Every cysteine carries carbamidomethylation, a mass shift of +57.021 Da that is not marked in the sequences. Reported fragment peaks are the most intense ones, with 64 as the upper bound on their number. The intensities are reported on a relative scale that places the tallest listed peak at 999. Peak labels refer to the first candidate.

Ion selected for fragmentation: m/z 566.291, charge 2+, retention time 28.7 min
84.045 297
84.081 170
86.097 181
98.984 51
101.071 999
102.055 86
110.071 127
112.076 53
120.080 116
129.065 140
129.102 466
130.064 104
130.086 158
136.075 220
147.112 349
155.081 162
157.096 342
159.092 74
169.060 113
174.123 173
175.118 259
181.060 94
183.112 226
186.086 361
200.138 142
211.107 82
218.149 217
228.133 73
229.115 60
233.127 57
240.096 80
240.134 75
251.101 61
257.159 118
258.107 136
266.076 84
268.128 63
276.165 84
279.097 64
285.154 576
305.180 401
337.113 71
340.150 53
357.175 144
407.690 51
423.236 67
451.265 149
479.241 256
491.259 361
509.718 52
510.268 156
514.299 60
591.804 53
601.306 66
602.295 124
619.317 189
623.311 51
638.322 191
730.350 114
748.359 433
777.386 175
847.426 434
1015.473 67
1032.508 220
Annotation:
- y1+ +K, 147.112
- y2+ +A, 218.149
- y3+ +S, 305.180
- y4+ +W, 491.259
- y5+ +Q, 619.317
- y6+ +E, 748.359
- y7+ +V, 847.426
- y9+ +GQ, 1032.508
- b2+ +VG, 157.096
- b3+ +Q, 285.154
- y1-NH3+, 130.086
- y2-H2O+, 200.138
- y5-H2O+, 601.306
- y5-NH3+, 602.295
- y6-H2O+, 730.350
- y8-H2O++, 479.241
- y9-NH3+, 1015.473
- b3-NH3+, 268.128
- b6-H2O+, 623.311
- a2+, 129.102
- a3+, 257.159
- int. GQ, 186.086
- int. QV, 228.133
- int. EQ-H2O, 240.096
- int. EQ, 258.107
- int. QVE, 357.175
- Imm-E-H2O, 84.045
- Imm-K-NH3, 84.081
- Imm-Q, 101.071
- Imm-E, 102.055
- Imm-W, 159.092
Best candidate: VGQVEQWSAK
Confidence in the match: confident, 99%
Mods: none
Formula: C50H78N14O16
Calculated mass: 1130.5720 Da
Backbone bonds with an ion: 9 of 9
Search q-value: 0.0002
Species: Nitrospira moscoviensis

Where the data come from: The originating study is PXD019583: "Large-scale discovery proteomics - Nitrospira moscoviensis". The sample derives from Nitrospira moscoviensis. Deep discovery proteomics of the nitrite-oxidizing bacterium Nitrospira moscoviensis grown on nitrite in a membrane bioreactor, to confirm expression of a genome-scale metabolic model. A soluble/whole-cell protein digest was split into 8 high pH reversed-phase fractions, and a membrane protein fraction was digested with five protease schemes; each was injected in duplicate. Conditions of this sample: run type: fraction series; strain: M-1; genome: NZ_CP011801.1; material: cells; medium: NOB mineral salts medium with nitrite; setting: membrane bioreactor, steady state; extract: soluble protein fraction, high pH reversed-phase fractionated; fraction: high pH fraction 3. Digestion was done with trypsin. Measurements were performed with Q Exactive as the instrument.